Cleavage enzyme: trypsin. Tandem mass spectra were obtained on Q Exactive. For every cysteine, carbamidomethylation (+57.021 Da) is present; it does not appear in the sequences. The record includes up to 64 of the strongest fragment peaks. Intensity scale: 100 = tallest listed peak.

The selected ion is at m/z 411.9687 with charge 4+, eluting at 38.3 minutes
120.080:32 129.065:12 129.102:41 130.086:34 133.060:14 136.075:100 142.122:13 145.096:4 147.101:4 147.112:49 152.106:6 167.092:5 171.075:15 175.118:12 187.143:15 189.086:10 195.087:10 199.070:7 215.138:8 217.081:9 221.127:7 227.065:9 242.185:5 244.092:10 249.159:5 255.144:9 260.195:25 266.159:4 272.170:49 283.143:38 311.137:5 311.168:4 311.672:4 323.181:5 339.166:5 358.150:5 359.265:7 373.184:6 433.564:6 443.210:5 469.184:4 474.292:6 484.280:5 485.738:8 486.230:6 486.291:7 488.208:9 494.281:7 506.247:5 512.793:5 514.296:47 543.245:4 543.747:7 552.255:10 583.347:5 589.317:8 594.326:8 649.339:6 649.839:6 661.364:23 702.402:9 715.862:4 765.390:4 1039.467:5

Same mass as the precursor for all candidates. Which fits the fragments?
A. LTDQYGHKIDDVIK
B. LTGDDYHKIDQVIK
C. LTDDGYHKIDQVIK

Option: A; peptide: LTDQYGHKIDDVIK.

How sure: firm, 99%
Labelled peaks: immonium Y 136.075; y1+ 147.112; y1-H2O+ 129.102; y1-NH3+ 130.086; y2+ 260.195; a2+ 187.143; y6+ 702.402; b2+ 215.138; y5+ 589.317; y10++ 594.326; y3+ 359.265; y4+ 474.292; y11-NH3++ 649.839; y11-H2O++ 649.339; y8++ 484.280; GHK internal 323.181; IDDV internal 443.210; YGH internal 358.150; y9++ 512.793; y2-H2O+ 242.185; y12++ 715.862